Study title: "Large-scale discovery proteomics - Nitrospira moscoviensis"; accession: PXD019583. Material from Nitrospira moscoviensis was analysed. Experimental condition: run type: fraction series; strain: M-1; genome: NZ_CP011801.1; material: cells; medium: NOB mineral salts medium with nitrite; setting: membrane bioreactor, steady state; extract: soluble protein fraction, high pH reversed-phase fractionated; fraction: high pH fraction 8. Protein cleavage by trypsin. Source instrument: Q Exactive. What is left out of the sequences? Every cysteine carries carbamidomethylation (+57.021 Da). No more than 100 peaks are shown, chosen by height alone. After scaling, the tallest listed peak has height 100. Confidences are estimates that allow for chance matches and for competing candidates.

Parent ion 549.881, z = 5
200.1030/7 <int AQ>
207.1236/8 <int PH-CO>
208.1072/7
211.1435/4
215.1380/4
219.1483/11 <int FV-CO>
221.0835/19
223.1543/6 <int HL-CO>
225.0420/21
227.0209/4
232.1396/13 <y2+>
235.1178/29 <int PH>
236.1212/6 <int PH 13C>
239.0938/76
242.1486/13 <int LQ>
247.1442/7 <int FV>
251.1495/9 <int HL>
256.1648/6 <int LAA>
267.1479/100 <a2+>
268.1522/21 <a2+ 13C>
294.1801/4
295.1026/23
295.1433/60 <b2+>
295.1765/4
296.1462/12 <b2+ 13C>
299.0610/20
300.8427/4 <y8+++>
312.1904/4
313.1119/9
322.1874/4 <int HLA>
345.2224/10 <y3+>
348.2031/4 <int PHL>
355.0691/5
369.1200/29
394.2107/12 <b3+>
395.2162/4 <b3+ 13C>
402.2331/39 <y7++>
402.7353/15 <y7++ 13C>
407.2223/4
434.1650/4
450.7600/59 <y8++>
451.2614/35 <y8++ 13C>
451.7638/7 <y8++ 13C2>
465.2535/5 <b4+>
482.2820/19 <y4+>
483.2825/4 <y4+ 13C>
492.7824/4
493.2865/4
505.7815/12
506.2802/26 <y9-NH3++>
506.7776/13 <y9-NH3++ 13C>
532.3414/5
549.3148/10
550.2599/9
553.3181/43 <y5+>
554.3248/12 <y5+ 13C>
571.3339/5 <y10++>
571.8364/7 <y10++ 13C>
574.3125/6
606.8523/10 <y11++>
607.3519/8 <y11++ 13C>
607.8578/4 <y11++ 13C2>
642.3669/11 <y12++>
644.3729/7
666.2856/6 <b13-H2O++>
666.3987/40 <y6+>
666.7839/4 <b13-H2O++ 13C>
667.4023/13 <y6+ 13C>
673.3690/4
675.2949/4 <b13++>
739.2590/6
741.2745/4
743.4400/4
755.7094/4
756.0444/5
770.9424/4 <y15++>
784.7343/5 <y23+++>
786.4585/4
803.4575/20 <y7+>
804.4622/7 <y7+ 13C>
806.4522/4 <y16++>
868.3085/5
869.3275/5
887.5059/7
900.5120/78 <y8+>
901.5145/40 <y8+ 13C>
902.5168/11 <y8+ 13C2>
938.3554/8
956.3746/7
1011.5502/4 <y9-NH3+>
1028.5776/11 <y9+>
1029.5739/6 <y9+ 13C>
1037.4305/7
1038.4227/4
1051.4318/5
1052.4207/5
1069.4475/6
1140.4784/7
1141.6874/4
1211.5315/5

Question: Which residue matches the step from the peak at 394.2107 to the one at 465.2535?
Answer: Gap 71.0428: alanine (A), residue mass 71.0371.

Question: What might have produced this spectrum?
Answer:
- FFVAQDDSHSAGSLAALQPHLAHLGR (prob. 99%)

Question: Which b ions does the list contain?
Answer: b2, b3, b4 and b13.

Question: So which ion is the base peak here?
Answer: The peak at m/z 267.1479 belongs to a2+, i.e. the first 2 residues (FF), charge 1+, minus CO.